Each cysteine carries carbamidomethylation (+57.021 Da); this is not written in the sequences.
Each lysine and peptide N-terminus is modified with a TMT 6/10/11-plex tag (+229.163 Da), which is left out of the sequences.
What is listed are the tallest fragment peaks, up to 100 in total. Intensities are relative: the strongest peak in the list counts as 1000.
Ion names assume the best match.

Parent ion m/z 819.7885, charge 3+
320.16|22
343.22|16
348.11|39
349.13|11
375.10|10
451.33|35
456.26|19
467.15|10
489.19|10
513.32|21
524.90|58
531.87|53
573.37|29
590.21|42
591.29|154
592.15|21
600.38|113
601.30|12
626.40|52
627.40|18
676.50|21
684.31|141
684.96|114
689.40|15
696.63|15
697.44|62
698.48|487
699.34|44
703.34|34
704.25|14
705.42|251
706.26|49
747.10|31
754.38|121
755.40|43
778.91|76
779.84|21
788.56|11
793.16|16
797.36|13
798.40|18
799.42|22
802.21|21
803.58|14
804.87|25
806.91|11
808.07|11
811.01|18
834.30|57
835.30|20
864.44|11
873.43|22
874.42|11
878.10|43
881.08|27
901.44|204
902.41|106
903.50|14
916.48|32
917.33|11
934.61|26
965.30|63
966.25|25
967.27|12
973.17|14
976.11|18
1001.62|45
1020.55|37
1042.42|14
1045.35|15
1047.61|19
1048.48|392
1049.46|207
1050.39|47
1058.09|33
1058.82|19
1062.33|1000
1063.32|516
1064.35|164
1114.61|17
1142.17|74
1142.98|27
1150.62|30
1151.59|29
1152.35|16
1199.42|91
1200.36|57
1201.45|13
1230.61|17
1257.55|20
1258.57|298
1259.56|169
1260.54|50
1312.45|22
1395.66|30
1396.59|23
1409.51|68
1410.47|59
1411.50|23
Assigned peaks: 590.21 (y5); 703.34 (y6); 834.30 (y7); 965.30 (y8); 1062.33 (y9); 1199.42 (y10); 600.38 (y10++); 1312.45 (y11); 1409.51 (y12); 705.42 (y12++); 778.91 (y13++); 916.48 (y16++); 1058.09 (y19++); 513.32 (b3); 626.40 (b4); 697.44 (b5); 754.38 (b6); 901.44 (b7); 1048.48 (b8); 1258.57 (b10); 1395.66 (b11); 698.48 (b11++); 934.61 (b15++); 1142.17 (b19++); 591.29 (y10-H2O++); 873.43 (a7); 1020.55 (a8); 627.40 (b4 13C); 704.25 (y6 13C); 755.40 (b6 13C); 835.30 (y7 13C); 902.41 (b7 13C); 966.25 (y8 13C); 1049.46 (b8 13C); 1063.32 (y9 13C); 1200.36 (y10 13C); 1259.56 (b10 13C); 1396.59 (b11 13C); 1410.47 (y12 13C)
Top candidate: LLGLAGFFPLHPMMITNAER
ID confidence: near certain, 99%
Alternative assignments: none found
Mods: only the fixed ones | Chemical formula: C111[13C]4H182N27[15N]O27S2 | Calculated monoisotopic mass: 2456.3275 Da | Error: +6.6 ppm | Bonds covered: 15 of 19 | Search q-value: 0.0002 | Source protein: Small ribosomal subunit protein bS16m (MRPS16, Q9Y3D3) | Location: 90-109 | Taxon: Homo sapiens | Precursor neutral mass: 2456.344 Da | Residues whose order the peaks leave open: L2-G3, T16-E19

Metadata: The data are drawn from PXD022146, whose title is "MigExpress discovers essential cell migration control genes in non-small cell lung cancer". The sample was obtained from Homo sapiens. Experimental condition: material: cultured cells (cell lysate); medium: RPMI with 10% FBS. Digested with trypsin. Fragmentation: CID; instrument: Orbitrap Fusion Lumos. MS2 resolution: low (0.5 m/z tolerance).